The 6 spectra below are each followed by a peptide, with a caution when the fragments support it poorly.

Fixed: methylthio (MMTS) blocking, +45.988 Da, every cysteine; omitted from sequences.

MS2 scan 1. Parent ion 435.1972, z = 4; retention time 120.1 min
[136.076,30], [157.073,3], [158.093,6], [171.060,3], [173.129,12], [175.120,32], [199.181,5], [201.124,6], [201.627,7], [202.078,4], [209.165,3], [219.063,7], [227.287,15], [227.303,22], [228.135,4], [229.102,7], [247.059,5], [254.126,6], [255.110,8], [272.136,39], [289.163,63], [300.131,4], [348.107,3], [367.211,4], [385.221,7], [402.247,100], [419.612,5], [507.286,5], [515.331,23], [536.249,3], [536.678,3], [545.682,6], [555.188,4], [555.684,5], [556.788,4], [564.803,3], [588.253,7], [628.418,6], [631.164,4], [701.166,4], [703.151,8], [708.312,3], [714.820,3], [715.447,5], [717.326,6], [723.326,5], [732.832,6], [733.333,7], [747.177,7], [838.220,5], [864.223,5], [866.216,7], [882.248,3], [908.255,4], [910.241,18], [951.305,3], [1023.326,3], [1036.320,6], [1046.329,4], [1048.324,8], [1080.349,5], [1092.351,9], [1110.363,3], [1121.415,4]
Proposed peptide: MPCTEDYLSLILNR and an aluminium ion in place of three protons (+23.958 Da), position not fixed by the fragments (90%)
Ion assignments:
[136.076,30] = imm(Y), [157.073,3] = ?, [158.093,6] = y1-NH3, [171.060,3] = ?, [173.129,12] = int LS-CO, [175.120,32] = y1, [199.181,5] = ?, [201.124,6] = int LS, [201.627,7] = y3++, [202.078,4] = ?, [209.165,3] = ?, [219.063,7] = int PC-CO, [227.287,15] = ?, [227.303,22] = ?, [228.135,4] = int LN, [229.102,7] = b2, [247.059,5] = int PC, [254.126,6] = ?, [255.110,8] = ?, [272.136,39] = y2-NH3, [289.163,63] = y2, [300.131,4] = ?, [348.107,3] = int PCT, [367.211,4] = ?, [385.221,7] = y3-NH3, [402.247,100] = y3, [419.612,5] = ?, [507.286,5] = ?, [515.331,23] = y4, [536.249,3] = ?, [536.678,3] = ?, [545.682,6] = ?, [555.188,4] = ?, [555.684,5] = ?, [556.788,4] = ?, [564.803,3] = ?, [588.253,7] = ?, [628.418,6] = y5, [631.164,4] = ?, [701.166,4] = ?, [703.151,8] = ?, [708.312,3] = ?, [714.820,3] = ?, [715.447,5] = y6, [717.326,6] = ?, [723.326,5] = ?, [732.832,6] = ?, [733.333,7] = ?, [747.177,7] = b6, [838.220,5] = ?, [864.223,5] = ?, [866.216,7] = ?, [882.248,3] = a7, [908.255,4] = ?, [910.241,18] = b7, [951.305,3] = ?, [1023.326,3] = b8, [1036.320,6] = ?, [1046.329,4] = ?, [1048.324,8] = ?, [1080.349,5] = ?, [1092.351,9] = b9-H2O, [1110.363,3] = b9, [1121.415,4] = ?

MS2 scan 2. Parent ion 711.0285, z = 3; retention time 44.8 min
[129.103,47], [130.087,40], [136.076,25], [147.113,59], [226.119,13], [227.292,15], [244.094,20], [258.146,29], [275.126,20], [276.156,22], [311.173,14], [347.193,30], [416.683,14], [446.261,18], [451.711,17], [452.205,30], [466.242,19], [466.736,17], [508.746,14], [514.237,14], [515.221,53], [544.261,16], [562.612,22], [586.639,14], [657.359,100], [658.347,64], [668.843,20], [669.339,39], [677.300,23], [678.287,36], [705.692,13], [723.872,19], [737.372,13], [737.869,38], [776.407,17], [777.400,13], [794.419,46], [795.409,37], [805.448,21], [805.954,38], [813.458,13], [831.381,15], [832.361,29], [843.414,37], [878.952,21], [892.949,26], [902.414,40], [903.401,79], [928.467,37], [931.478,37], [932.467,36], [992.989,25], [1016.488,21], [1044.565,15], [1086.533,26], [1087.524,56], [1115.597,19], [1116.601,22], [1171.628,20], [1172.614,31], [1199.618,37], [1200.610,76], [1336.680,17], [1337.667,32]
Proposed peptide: RDQN(+0.98)YPGAIAIHHPNVAEK (70%) / RDQ(+0.98)NYPGAIAIHHPNVAEK (25%)
Ion assignments (top candidate):
[129.103,47] = y1-H2O, [130.087,40] = y1-NH3, [136.076,25] = imm(Y), [147.113,59] = y1, [226.119,13] = int PGA, [227.292,15] = ?, [244.094,20] = int DQ, [258.146,29] = y2-H2O, [275.126,20] = int HH, [276.156,22] = y2, [311.173,14] = int PNV, [347.193,30] = y3, [416.683,14] = b7++, [446.261,18] = y4, [451.711,17] = ?, [452.205,30] = b8++, [466.242,19] = y8++, [466.736,17] = ?, [508.746,14] = b9++, [514.237,14] = ?, [515.221,53] = b4, [544.261,16] = b10++, [562.612,22] = ?, [586.639,14] = ?, [657.359,100] = y6, [658.347,64] = ?, [668.843,20] = ?, [669.339,39] = b12++, [677.300,23] = ?, [678.287,36] = b5, [705.692,13] = ?, [723.872,19] = ?, [737.372,13] = ?, [737.869,38] = b13++, [776.407,17] = y7-H2O, [777.400,13] = y7-NH3, [794.419,46] = y7, [795.409,37] = ?, [805.448,21] = ?, [805.954,38] = ?, [813.458,13] = ?, [831.381,15] = ?, [832.361,29] = b7, [843.414,37] = b15++, [878.952,21] = ?, [892.949,26] = b16++, [902.414,40] = ?, [903.401,79] = b8, [928.467,37] = b17++, [931.478,37] = y8, [932.467,36] = ?, [992.989,25] = b18++, [1016.488,21] = b9, [1044.565,15] = y9, [1086.533,26] = ?, [1087.524,56] = b10, [1115.597,19] = y10, [1116.601,22] = y10 M+1, [1171.628,20] = ?, [1172.614,31] = a11, [1199.618,37] = ?, [1200.610,76] = b11, [1336.680,17] = ?, [1337.667,32] = b12

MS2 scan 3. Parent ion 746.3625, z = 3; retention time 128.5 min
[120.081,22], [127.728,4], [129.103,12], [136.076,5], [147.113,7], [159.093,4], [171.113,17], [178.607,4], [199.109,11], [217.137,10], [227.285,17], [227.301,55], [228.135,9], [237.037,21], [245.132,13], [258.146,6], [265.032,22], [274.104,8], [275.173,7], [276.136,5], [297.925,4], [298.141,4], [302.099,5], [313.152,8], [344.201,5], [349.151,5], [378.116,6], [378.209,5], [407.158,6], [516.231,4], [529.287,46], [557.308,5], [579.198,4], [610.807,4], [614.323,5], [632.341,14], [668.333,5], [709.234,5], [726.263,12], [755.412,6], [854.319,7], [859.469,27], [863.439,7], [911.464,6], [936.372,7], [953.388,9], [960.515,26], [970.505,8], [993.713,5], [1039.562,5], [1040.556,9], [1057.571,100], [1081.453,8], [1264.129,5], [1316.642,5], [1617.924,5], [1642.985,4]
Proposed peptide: DCLSNFQVAGVPTNIN(-17.03)FLQK (65%)
Ion assignments:
[120.081,22] = imm(F), [127.728,4] = ?, [129.103,12] = y1-H2O, [136.076,5] = ?, [147.113,7] = y1, [159.093,4] = ?, [171.113,17] = int VA, [178.607,4] = ?, [199.109,11] = int PT, [217.137,10] = ?, [227.285,17] = ?, [227.301,55] = ?, [228.135,9] = int QV, [237.037,21] = a2, [245.132,13] = ?, [258.146,6] = y2-NH3, [265.032,22] = b2, [274.104,8] = ?, [275.173,7] = y2, [276.136,5] = int FQ, [297.925,4] = ?, [298.141,4] = ?, [302.099,5] = ?, [313.152,8] = int PTN, [344.201,5] = ?, [349.151,5] = int SNF, [378.116,6] = b3, [378.209,5] = ?, [407.158,6] = ?, [516.231,4] = ?, [529.287,46] = y9++, [557.308,5] = ?, [579.198,4] = b5, [610.807,4] = ?, [614.323,5] = ?, [632.341,14] = y5, [668.333,5] = ?, [709.234,5] = b6-NH3, [726.263,12] = b6, [755.412,6] = ?, [854.319,7] = b7, [859.469,27] = y7, [863.439,7] = ?, [911.464,6] = ?, [936.372,7] = b8-NH3, [953.388,9] = b8, [960.515,26] = y8, [970.505,8] = ?, [993.713,5] = ?, [1039.562,5] = y9-H2O, [1040.556,9] = y9-NH3, [1057.571,100] = y9, [1081.453,8] = b10, [1264.129,5] = ?, [1316.642,5] = ?, [1617.924,5] = ?, [1642.985,4] = ?

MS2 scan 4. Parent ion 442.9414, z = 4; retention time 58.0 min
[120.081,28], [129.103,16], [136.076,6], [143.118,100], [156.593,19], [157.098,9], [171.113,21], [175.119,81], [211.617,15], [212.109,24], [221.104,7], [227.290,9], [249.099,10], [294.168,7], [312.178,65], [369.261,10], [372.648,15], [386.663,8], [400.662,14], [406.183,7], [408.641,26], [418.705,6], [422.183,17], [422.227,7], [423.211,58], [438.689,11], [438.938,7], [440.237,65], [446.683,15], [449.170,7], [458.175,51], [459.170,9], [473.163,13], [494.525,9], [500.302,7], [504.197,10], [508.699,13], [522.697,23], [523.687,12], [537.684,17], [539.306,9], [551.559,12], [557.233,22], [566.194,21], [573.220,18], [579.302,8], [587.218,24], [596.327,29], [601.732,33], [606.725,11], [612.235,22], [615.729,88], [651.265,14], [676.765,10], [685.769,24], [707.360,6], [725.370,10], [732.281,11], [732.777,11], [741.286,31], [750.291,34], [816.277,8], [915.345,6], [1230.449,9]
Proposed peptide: VGIEFSEDEEGVQHR with a calcium ion in place of two protons (+37.947 Da) (unlocalised) (90%)
Ion assignments:
[120.081,28] = imm(F), [129.103,16] = a2, [136.076,6] = ?, [143.118,100] = int GI-CO, [156.593,19] = y2++, [157.098,9] = b2, [171.113,21] = int GI, [175.119,81] = y1, [211.617,15] = ?, [212.109,24] = y3-NH3++, [221.104,7] = ?, [227.290,9] = ?, [249.099,10] = ?, [294.168,7] = y2-H2O, [312.178,65] = y2, [369.261,10] = ?, [372.648,15] = ?, [386.663,8] = ?, [400.662,14] = ?, [406.183,7] = ?, [408.641,26] = ?, [418.705,6] = y7-H2O++, [422.183,17] = ?, [422.227,7] = y3-H2O, [423.211,58] = y3-NH3, [438.689,11] = parent-NH3++++, [438.938,7] = parent-NH3++++ M+1, [440.237,65] = y3, [446.683,15] = ?, [449.170,7] = ?, [458.175,51] = ?, [459.170,9] = ?, [473.163,13] = ?, [494.525,9] = ?, [500.302,7] = ?, [504.197,10] = y8++, [508.699,13] = ?, [522.697,23] = ?, [523.687,12] = ?, [537.684,17] = ?, [539.306,9] = y4, [551.559,12] = ?, [557.233,22] = y14+++, [566.194,21] = ?, [573.220,18] = ?, [579.302,8] = y5-NH3, [587.218,24] = ?, [596.327,29] = y5, [601.732,33] = ?, [606.725,11] = ?, [612.235,22] = y10++, [615.729,88] = ?, [651.265,14] = ?, [676.765,10] = y11-H2O++, [685.769,24] = y11++, [707.360,6] = y6-H2O, [725.370,10] = y6, [732.281,11] = ?, [732.777,11] = ?, [741.286,31] = y12-H2O++, [750.291,34] = y12++, [816.277,8] = ?, [915.345,6] = b8, [1230.449,9] = b11

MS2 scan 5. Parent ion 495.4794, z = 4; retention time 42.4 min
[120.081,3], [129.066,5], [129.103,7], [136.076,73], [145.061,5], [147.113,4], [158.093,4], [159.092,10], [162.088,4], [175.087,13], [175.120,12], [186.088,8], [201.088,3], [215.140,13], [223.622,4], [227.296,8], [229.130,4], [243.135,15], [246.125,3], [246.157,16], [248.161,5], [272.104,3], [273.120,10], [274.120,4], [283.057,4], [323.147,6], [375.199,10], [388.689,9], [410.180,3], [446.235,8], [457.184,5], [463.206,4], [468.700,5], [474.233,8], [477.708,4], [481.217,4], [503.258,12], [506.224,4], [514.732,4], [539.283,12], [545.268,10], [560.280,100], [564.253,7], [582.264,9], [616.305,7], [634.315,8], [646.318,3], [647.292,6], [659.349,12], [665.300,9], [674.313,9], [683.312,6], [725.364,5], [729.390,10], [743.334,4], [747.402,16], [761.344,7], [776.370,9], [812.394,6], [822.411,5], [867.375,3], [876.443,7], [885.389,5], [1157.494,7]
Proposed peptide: NAHSATTW(+15.99)SGQYVGGAEAR (90%)
Ion assignments:
[120.081,3] = ?, [129.066,5] = int GA, [129.103,7] = ?, [136.076,73] = imm(Y), [145.061,5] = int SG, [147.113,4] = ?, [158.093,4] = a2, [159.092,10] = imm(W), [162.088,4] = ?, [175.087,13] = ?, [175.120,12] = y1, [186.088,8] = b2, [201.088,3] = int AE, [215.140,13] = ?, [223.622,4] = y4++, [227.296,8] = ?, [229.130,4] = y2-NH3, [243.135,15] = ?, [246.125,3] = ?, [246.157,16] = y2, [248.161,5] = ?, [272.104,3] = ?, [273.120,10] = int SGQ, [274.120,4] = ?, [283.057,4] = ?, [323.147,6] = b3, [375.199,10] = y3, [388.689,9] = ?, [410.180,3] = b4, [446.235,8] = y4, [457.184,5] = ?, [463.206,4] = b5-H2O, [468.700,5] = ?, [474.233,8] = ?, [477.708,4] = b9-H2O++, [481.217,4] = b5, [503.258,12] = y5, [506.224,4] = b10-H2O++, [514.732,4] = ?, [539.283,12] = ?, [545.268,10] = ?, [560.280,100] = y6, [564.253,7] = b6-H2O, [582.264,9] = b6, [616.305,7] = ?, [634.315,8] = ?, [646.318,3] = ?, [647.292,6] = ?, [659.349,12] = y7, [665.300,9] = b7-H2O, [674.313,9] = ?, [683.312,6] = b7, [725.364,5] = ?, [729.390,10] = ?, [743.334,4] = ?, [747.402,16] = ?, [761.344,7] = ?, [776.370,9] = y15-H2O++, [812.394,6] = ?, [822.411,5] = y8, [867.375,3] = b17++, [876.443,7] = ?, [885.389,5] = b8, [1157.494,7] = b11

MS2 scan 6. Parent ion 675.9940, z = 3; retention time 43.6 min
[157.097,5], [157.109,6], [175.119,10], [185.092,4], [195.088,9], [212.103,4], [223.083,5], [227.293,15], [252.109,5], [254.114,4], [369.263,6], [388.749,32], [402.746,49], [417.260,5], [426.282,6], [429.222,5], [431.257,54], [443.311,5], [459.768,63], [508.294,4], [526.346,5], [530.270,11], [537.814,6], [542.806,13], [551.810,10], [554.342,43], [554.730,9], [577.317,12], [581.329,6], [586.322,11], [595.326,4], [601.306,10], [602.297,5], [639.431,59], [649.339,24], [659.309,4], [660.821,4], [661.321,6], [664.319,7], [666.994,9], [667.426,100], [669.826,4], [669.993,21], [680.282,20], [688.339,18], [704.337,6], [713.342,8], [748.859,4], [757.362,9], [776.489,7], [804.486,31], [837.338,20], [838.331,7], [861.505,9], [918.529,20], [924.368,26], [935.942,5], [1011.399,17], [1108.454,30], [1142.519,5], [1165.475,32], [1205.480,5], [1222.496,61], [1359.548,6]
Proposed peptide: RVLGQLHGGPSSCSATGT(-18.01)NR (70%) / RVLGQLHGGPSSCSAT(-18.01)GTNR (15%)
Ion assignments (top candidate):
[157.097,5] = int PS-CO, [157.109,6] = y1-H2O, [175.119,10] = y1, [185.092,4] = int PS, [195.088,9] = int HG, [212.103,4] = int GGP, [223.083,5] = ?, [227.293,15] = ?, [252.109,5] = int HGG, [254.114,4] = ?, [369.263,6] = b3, [388.749,32] = ?, [402.746,49] = b7++, [417.260,5] = ?, [426.282,6] = b4, [429.222,5] = y4, [431.257,54] = b8++, [443.311,5] = ?, [459.768,63] = b9++, [508.294,4] = b10++, [526.346,5] = a5, [530.270,11] = y5, [537.814,6] = ?, [542.806,13] = b11-H2O++, [551.810,10] = b11++, [554.342,43] = b5, [554.730,9] = y11++, [577.317,12] = ?, [581.329,6] = ?, [586.322,11] = b12-H2O++, [595.326,4] = b12++, [601.306,10] = y6, [602.297,5] = ?, [639.431,59] = a6, [649.339,24] = ?, [659.309,4] = ?, [660.821,4] = b13-H2O++, [661.321,6] = b13-H2O++ M+1, [664.319,7] = ?, [666.994,9] = ?, [667.426,100] = b6, [669.826,4] = b13++, [669.993,21] = parent-H2O+++, [680.282,20] = y14++, [688.339,18] = y7, [704.337,6] = b14-H2O++, [713.342,8] = b14++, [748.859,4] = b15++, [757.362,9] = ?, [776.489,7] = a7, [804.486,31] = b7, [837.338,20] = y8, [838.331,7] = ?, [861.505,9] = b8, [918.529,20] = b9, [924.368,26] = y9, [935.942,5] = ?, [1011.399,17] = y10, [1108.454,30] = y11, [1142.519,5] = ?, [1165.475,32] = y12, [1205.480,5] = y13-NH3, [1222.496,61] = y13, [1359.548,6] = y14

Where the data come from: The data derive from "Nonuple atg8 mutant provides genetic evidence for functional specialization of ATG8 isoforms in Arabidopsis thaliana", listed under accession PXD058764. Sample species: Arabidopsis thaliana. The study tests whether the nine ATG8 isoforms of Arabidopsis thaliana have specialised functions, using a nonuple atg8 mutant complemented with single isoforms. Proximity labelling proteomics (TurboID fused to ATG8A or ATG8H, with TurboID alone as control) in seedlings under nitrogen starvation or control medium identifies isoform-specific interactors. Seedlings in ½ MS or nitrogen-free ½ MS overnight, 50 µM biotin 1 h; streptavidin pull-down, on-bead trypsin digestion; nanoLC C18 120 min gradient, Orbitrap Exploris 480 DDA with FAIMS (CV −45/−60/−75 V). Sample details: strain: Col-0; material: seedlings, 7-day-old; extract: streptavidin pull-down of biotinylated proteins, on-bead trypsin digest. Proteolytic enzyme: trypsin. Setup: Orbitrap Exploris 480, HCD.